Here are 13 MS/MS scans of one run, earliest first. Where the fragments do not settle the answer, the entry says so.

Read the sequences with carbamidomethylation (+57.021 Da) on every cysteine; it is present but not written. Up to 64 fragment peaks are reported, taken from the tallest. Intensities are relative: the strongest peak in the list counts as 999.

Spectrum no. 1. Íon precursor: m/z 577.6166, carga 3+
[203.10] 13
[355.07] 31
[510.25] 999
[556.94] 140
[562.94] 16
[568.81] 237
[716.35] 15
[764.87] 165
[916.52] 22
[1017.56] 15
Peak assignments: 203.10 [b(2)], 716.35 [y(13) 2+], 764.87 [y(14) 2+]
Peptide: TTPPTQKPPS(+79.97)PPMSGK, probability 45%; alternatively TTPPTQKPPSPPMS(+79.97)GK, probability 15%
Precursor neutral mass: 1729.828 Da

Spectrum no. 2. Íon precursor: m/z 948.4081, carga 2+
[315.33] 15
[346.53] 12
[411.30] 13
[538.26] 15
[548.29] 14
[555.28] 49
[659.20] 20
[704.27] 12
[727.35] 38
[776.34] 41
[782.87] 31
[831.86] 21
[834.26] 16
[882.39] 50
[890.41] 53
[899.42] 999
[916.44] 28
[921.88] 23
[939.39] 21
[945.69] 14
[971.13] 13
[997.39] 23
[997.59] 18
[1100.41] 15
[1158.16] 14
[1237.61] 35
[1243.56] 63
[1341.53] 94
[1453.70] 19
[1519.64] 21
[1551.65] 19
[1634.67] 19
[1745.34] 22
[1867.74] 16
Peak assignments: 538.26 [b(5)-NH3], 555.28 [b(5)], 659.20 [y(5)], 727.35 [y(13)-H3PO4 2+], 776.34 [y(13) 2+], 831.86 [y(14)-H2O 2+], 882.39 [b(8)], 899.42 [prec-H3PO4 2+], 916.44 [y(8)-H3PO4], 939.39 [prec-H2O 2+], 997.39 [y(8)-NH3], 1237.61 [b(11)], 1243.56 [y(11)-H3PO4], 1341.53 [y(11)], 1453.70 [y(13)-H3PO4], 1519.64 [b(13)], 1634.67 [b(14)]
Peptide: SQEPIPDDQKVS(+79.97)DDDK, probability 90%
Formula: C74H119N20O36P
Cleavages seen: 6 of 15
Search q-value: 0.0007
Precursor neutral mass: 1894.802 Da

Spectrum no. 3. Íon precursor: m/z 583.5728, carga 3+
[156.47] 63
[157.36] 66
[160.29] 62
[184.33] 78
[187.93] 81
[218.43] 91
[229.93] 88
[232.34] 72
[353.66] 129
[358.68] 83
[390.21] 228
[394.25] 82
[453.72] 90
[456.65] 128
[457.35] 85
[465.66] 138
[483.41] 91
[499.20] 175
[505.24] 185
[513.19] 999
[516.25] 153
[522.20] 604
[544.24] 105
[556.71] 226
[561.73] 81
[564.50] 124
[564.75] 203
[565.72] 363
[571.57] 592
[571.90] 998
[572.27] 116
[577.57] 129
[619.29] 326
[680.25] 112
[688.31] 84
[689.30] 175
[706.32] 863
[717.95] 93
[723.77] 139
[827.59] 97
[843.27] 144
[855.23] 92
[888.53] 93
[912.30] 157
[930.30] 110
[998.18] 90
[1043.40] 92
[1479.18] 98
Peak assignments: 353.66 [y(6) 2+], 390.21 [y(3)], 453.72 [y(8) 2+], 456.65 [b(9)-H2O 2+], 465.66 [b(9) 2+], 505.24 [y(4)], 513.19 [b(10)-H2O 2+], 522.20 [b(10) 2+], 556.71 [b(11)-H2O 2+], 565.72 [b(11) 2+], 577.57 [prec-H2O 3+], 619.29 [y(5)], 680.25 [b(13) 2+], 688.31 [y(6)-H2O], 689.30 [y(6)-NH3], 706.32 [y(6)], 723.77 [b(14) 2+], 843.27 [b(8)], 912.30 [b(9)-H2O], 930.30 [b(9)]
Peptide: (-17.03)-QHS(+79.97)PGSADSLSNDSQR, probability 75%; alternatively (-17.03)-QHSPGS(+79.97)ADSLSNDSQR, probability 15%
Precursor neutral mass: 1747.697 Da

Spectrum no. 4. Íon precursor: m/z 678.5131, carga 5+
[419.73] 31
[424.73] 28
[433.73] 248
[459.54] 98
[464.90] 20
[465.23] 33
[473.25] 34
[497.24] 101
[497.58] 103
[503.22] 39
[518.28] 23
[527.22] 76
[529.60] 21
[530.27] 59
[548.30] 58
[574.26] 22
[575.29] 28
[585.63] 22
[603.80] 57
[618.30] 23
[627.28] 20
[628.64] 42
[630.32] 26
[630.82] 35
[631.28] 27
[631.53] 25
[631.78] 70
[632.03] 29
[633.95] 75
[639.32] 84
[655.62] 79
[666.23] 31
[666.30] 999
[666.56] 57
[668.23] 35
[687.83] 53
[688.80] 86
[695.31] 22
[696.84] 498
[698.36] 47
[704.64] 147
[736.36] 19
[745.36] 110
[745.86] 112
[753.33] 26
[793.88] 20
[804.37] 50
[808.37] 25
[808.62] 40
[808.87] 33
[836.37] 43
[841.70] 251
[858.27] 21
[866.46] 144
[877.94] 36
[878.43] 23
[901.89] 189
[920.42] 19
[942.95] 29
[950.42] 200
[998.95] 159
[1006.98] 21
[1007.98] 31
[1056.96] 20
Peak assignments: 424.73 [b(9)-H2O 2+], 433.73 [b(9) 2+], 459.54 [y(13) 3+], 473.25 [b(5)], 527.22 [int. PADGAD], 575.29 [b(12) 2+], 603.80 [b(13) 2+], 630.32 [b(14)-H2O 2+], 630.82 [b(14)-H2O 2+ isotope], 633.95 [y(18) 3+], 639.32 [b(14) 2+], 666.30 [y(19) 3+], 687.83 [b(15)-H2O 2+], 688.80 [y(13) 2+], 696.84 [b(15) 2+], 698.36 [b(7)], 704.64 [y(20) 3+], 736.36 [b(16)-H2O 2+], 745.36 [b(16) 2+], 745.86 [b(16) 2+ isotope], 753.33 [y(14) 2+], 793.88 [b(17) 2+], 841.70 [y(25) 3+], 866.46 [b(9)], 877.94 [b(19) 2+], 901.89 [y(17) 2+], 950.42 [y(18) 2+], 998.95 [y(19) 2+], 1006.98 [b(21) 2+]
Peptide: ASASRPQPAPADGADPPPAEEPEARPDGEGS(+79.97)PGK, probability 90%
Formula: C138H215N42O56P
Cleavages seen: 12 of 33
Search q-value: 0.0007
Precursor neutral mass: 3387.529 Da

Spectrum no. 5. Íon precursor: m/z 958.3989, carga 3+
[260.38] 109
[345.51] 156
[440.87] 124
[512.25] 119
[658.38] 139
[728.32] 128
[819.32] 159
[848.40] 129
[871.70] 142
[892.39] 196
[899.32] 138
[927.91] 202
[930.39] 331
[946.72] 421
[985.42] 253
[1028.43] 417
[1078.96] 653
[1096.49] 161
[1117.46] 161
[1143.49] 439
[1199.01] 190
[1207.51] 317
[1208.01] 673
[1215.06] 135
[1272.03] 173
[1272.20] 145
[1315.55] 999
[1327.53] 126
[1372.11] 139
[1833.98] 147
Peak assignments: 512.25 [y(4)], 728.32 [y(6)], 930.39 [y(8)], 1028.43 [y(19) 2+], 1078.96 [y(20) 2+], 1143.49 [y(21) 2+], 1199.01 [y(22)-NH3 2+], 1207.51 [y(22) 2+], 1208.01 [y(22) 2+ isotope], 1272.03 [y(23) 2+], 1315.55 [y(24) 2+]
Peptide: DQSEQETSDADQHVTSNASDSESSYR, probability 90%
Formula: C111H169N35O55
Cleavages seen: 9 of 25
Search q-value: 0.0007
Precursor neutral mass: 2872.175 Da

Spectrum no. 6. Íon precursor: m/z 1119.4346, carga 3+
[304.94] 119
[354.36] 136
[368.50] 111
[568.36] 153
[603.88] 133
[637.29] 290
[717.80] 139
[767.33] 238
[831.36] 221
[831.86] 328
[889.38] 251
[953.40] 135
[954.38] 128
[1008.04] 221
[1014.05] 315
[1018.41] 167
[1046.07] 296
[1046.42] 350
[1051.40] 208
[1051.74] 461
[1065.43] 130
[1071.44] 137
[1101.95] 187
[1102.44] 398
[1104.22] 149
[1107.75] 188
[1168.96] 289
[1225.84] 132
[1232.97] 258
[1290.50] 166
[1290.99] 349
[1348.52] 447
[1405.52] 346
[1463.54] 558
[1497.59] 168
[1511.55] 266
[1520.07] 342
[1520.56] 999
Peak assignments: 568.36 [y(5)], 637.29 [y(12) 2+], 831.36 [y(16) 2+], 831.86 [y(16) 2+ isotope], 953.40 [y(18) 2+], 1046.42 [y(20) 2+], 1101.95 [y(21)-H2O 2+], 1102.44 [y(21)-NH3 2+], 1232.97 [y(23) 2+], 1290.50 [y(24) 2+], 1290.99 [y(24) 2+ isotope], 1405.52 [y(26) 2+], 1511.55 [y(28)-NH3 2+], 1520.07 [y(28) 2+], 1520.56 [y(28) 2+ isotope]
Peptide: GFINDDDDEDEGEEDEGSDSGDSEDDVGHKK, probability 90%
Formula: C131H190N36O68
Cleavages seen: 9 of 30
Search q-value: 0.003
Precursor neutral mass: 3355.282 Da

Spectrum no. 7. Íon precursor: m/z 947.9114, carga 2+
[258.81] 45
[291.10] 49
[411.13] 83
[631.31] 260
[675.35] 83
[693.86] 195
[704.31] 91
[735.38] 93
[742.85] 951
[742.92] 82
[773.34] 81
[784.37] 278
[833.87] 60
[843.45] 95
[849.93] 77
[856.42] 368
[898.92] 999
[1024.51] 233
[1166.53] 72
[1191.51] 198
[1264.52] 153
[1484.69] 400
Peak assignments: 411.13 [b(3)], 631.31 [y(5)], 693.86 [y(13)-H3PO4 2+], 704.31 [b(6)], 742.85 [y(13) 2+], 773.34 [b(7)-H3PO4], 784.37 [y(14)-H3PO4 2+], 856.42 [y(7)], 898.92 [prec-H3PO4 2+], 1024.51 [y(9)], 1166.53 [b(11)-H3PO4], 1191.51 [y(10)], 1264.52 [b(11)], 1484.69 [y(13)]
Peptide: TQT(+79.97)PPVS(+79.97)PAPQPTEER, probability 70%; alternatively T(+79.97)QTPPVS(+79.97)PAPQPTEER, probability 20%
Precursor neutral mass: 1893.808 Da

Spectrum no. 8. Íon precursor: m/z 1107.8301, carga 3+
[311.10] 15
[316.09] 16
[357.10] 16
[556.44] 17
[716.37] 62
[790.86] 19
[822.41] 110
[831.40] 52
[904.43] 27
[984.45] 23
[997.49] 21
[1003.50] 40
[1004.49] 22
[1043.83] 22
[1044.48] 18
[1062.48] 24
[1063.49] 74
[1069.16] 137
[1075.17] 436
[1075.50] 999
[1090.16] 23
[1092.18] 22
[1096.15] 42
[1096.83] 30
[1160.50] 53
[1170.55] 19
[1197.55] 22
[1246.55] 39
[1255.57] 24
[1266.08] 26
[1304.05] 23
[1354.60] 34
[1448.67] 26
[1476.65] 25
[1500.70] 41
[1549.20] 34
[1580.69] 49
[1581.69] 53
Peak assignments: 716.37 [y(6)], 790.86 [y(14) 2+], 822.41 [b(15)-H3PO4 2+], 831.40 [y(7)], 904.43 [b(8)], 984.45 [b(17) 2+], 1003.50 [b(9)], 1075.17 [prec-H3PO4 3+], 1075.50 [prec-H3PO4 3+ isotope], 1160.50 [y(21)-H3PO4 2+], 1266.08 [y(22) 2+], 1354.60 [y(12)], 1549.20 [y(27) 2+], 1580.69 [y(14)], 1581.69 [y(14) isotope]
Peptide: HSSDINHLVTQGRES(+79.97)PEGSYTDDANQEVR, probability 75%; alternatively HSSDINHLVT(+79.97)QGRESPEGSYTDDANQEVR, probability 10%
Precursor neutral mass: 3320.468 Da

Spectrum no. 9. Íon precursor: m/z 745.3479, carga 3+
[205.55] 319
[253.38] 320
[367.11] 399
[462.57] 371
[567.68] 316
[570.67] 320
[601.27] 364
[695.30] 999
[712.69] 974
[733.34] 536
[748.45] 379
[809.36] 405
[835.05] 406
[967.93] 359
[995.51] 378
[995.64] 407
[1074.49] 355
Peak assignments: 601.27 [y(11) 2+], 695.30 [y(13) 2+], 712.69 [prec-H3PO4 3+], 809.36 [y(15) 2+], 967.93 [y(18) 2+]
Peptide: VSITSEVESTSNS(+79.97)PSSSSLQK, probability 15%; alternatively VSITSEVESTSNSPS(+79.97)SSSLQK, probability 10%; alternatively VSITSEVESTSNSPSSS(+79.97)SLQK, probability 10%; alternatively VSITSEVESTSNSPSSSS(+79.97)LQK, probability 5%
Precursor neutral mass: 2233.022 Da

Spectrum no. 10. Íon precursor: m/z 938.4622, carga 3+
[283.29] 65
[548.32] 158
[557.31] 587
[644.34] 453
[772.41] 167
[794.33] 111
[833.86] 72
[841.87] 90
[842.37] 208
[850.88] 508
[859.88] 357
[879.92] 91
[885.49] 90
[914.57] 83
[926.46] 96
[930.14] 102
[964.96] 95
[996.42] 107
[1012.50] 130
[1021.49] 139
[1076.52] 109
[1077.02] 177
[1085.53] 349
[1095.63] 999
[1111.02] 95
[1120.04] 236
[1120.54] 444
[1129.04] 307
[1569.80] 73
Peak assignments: 548.32 [y(10) 2+], 557.31 [y(5)], 644.34 [y(6)], 772.41 [y(7)], 794.33 [b(16)-H2O 2+], 850.88 [b(17)-H2O 2+], 859.88 [b(17) 2+], 885.49 [y(8)], 964.96 [b(19) 2+], 1012.50 [b(20)-H2O 2+], 1021.49 [b(20) 2+], 1076.52 [b(21)-H2O 2+], 1077.02 [b(21)-NH3 2+], 1085.53 [b(21) 2+], 1095.63 [y(10)], 1120.04 [b(22)-H2O 2+], 1120.54 [b(22)-NH3 2+], 1129.04 [b(22) 2+]
Peptide: NSQPHS(+79.97)PTSSLTSGGSLPLLQSPPSTR, probability 30%; alternatively NS(+79.97)QPHSPTSSLTSGGSLPLLQSPPSTR, probability 10%
Precursor neutral mass: 2812.365 Da

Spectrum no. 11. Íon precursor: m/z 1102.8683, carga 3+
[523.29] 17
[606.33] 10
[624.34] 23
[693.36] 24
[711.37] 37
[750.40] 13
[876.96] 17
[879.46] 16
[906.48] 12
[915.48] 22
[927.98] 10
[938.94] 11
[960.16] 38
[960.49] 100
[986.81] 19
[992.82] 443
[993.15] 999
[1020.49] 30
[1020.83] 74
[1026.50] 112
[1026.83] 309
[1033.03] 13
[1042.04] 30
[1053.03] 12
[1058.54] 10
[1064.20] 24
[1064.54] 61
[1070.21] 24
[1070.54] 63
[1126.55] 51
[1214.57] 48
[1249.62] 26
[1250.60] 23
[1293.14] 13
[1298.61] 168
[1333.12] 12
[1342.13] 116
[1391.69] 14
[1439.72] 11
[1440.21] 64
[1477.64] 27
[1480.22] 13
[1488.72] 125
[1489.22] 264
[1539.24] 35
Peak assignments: 523.29 [y(5)], 606.33 [b(6)-H2O], 624.34 [b(6)], 693.36 [b(7)-H2O], 711.37 [b(7)], 879.46 [b(9)], 906.48 [b(17)-H2O 2+], 915.48 [b(17) 2+], 992.82 [y(27) 3+], 993.15 [y(27) 3+ isotope], 1026.50 [y(28) 3+], 1026.83 [y(28) 3+ isotope], 1042.04 [b(20)-H3PO4 2+], 1053.03 [y(19)-H3PO4 2+], 1070.21 [prec-H3PO4 3+], 1070.54 [prec-H3PO4 3+ isotope], 1126.55 [y(10)], 1214.57 [y(21) 2+], 1249.62 [y(23)-H3PO4 2+], 1293.14 [y(24)-H3PO4 2+], 1298.61 [y(23) 2+], 1333.12 [y(24)-H2O 2+], 1342.13 [y(24) 2+], 1439.72 [y(27)-H3PO4 2+], 1477.64 [y(13)], 1480.22 [y(27)-NH3 2+], 1488.72 [y(27) 2+], 1489.22 [y(27) 2+ isotope], 1539.24 [y(28) 2+]
Peptide: TQTPPVSPAPQPTEERLPSS(+79.97)PVYEDAASFK, probability 75%; alternatively TQTPPVSPAPQPTEERLPS(+79.97)SPVYEDAASFK, probability 15%
Precursor neutral mass: 3305.583 Da

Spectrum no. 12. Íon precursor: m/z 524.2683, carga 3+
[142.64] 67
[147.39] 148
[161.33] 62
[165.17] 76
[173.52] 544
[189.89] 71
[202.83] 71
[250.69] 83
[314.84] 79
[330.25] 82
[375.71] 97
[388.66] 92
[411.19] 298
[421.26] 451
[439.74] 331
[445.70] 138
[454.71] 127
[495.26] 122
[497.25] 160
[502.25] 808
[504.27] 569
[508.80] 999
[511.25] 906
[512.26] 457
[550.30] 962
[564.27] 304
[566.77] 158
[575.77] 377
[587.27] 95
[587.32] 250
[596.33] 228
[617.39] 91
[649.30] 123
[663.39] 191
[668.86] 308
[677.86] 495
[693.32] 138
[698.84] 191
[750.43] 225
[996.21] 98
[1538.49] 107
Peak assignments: 375.71 [y(6) 2+], 421.26 [y(3)], 439.74 [y(7) 2+], 495.26 [y(8)-H2O 2+], 504.27 [y(8) 2+], 550.30 [y(4)], 564.27 [b(5)], 587.32 [y(10)-H2O 2+], 596.33 [y(10) 2+], 663.39 [y(5)], 668.86 [y(11)-H2O 2+], 677.86 [y(11) 2+], 693.32 [b(6)], 750.43 [y(6)]
Peptide: DTYALEQSLEFVR, probability 99%
Formula: C70H107N17O24
Cleavages seen: 8 of 12
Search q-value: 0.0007
Precursor neutral mass: 1569.783 Da

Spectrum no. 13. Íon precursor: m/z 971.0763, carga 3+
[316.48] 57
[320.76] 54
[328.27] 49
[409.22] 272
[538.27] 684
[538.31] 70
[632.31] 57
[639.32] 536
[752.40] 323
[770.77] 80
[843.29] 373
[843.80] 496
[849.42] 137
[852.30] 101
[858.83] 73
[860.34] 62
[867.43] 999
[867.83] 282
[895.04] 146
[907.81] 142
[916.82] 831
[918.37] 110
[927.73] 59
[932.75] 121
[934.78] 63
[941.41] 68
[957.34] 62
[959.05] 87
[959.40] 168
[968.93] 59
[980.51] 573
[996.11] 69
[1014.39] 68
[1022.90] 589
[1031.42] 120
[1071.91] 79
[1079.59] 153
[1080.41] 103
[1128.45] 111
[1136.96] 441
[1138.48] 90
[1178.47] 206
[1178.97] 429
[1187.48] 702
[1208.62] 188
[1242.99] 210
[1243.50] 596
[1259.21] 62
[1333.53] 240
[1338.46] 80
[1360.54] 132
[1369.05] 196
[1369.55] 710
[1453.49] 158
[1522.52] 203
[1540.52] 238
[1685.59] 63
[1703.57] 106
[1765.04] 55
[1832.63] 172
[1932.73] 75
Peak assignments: 409.22 [y(3)], 538.27 [y(4)], 639.32 [y(5)], 752.40 [y(6)], 849.42 [y(7)-H2O], 867.43 [y(7)], 941.41 [b(8)], 980.51 [y(8)], 1079.59 [y(9)], 1208.62 [y(10)], 1338.46 [b(11)], 1453.49 [b(12)], 1522.52 [b(13)-H2O], 1540.52 [b(13)], 1685.59 [b(14)-H2O], 1703.57 [b(14)], 1832.63 [b(15)]
Peptide: NPPPQDYES(+79.97)DDDSYEVLDLTEYAR, probability 60%; alternatively NPPPQDY(+79.97)ESDDDSYEVLDLTEYAR, probability 20%; alternatively NPPPQDYESDDDS(+79.97)YEVLDLTEYAR, probability 15%
Precursor neutral mass: 2910.207 Da

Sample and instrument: The sample was obtained from Homo sapiens. Purified complex denatured in urea, reduced, alkylated, Trypsin/Lys-C digested (EasyPep kit), Fe-NTA phosphopeptide enrichment; nanoLC C18 reverse phase on Orbitrap Fusion, CID fragmentation, data-dependent acquisition. Sample conditions: strain: HEK293F; material: purified mGlu3-beta-arrestin1-scFv30 protein complex; genotype: co-expression of FLAG-mGlu3, beta-arrestin1-scFv30 and GRK2; medium: SMM293-TII expression medium; time: 48 h post-transfection; extract: Fe-NTA phosphopeptide enrichment of tryptic digest. The protease used was trypsin. Run on Orbitrap Fusion, fragmented with CID.